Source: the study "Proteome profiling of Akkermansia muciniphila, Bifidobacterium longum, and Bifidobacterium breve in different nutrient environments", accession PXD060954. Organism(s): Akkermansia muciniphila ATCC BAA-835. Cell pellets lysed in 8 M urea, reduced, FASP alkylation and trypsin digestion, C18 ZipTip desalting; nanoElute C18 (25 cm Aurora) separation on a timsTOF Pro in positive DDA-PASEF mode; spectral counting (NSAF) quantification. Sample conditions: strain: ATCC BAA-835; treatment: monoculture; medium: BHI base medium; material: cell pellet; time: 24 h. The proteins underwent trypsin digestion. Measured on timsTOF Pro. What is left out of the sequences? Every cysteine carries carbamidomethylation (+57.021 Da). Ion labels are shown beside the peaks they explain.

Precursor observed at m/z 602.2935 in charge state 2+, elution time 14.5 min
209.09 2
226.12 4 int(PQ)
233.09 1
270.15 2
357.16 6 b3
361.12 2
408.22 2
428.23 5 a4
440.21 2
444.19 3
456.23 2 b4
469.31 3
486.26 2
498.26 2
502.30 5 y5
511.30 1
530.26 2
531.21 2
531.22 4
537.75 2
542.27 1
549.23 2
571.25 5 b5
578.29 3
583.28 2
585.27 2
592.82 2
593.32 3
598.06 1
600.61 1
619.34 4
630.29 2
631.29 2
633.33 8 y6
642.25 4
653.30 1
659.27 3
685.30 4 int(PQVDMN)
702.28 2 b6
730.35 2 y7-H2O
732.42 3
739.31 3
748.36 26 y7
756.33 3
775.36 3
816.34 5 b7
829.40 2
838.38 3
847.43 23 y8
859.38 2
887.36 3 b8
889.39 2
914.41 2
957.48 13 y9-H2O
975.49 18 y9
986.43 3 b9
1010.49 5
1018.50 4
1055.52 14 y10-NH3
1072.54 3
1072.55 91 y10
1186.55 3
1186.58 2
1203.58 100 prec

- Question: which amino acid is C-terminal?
  K, that is, lysine.

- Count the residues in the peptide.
  Length: 11 residues.

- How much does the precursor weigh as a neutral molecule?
  1202.572 Da, the result of (m/z minus 1.00728) times 2.

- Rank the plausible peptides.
  MPQVDMNAVAK, 99%

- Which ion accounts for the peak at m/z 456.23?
  The ion observed at m/z 456.23 is b4. It represents the first 4 residues (MPQV), charge 1+.

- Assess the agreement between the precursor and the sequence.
  The deviation from the calculated m/z of 602.2967 is -5.2 ppm.

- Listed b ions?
  b3, b4, b5, b6, b7, b8 and b9.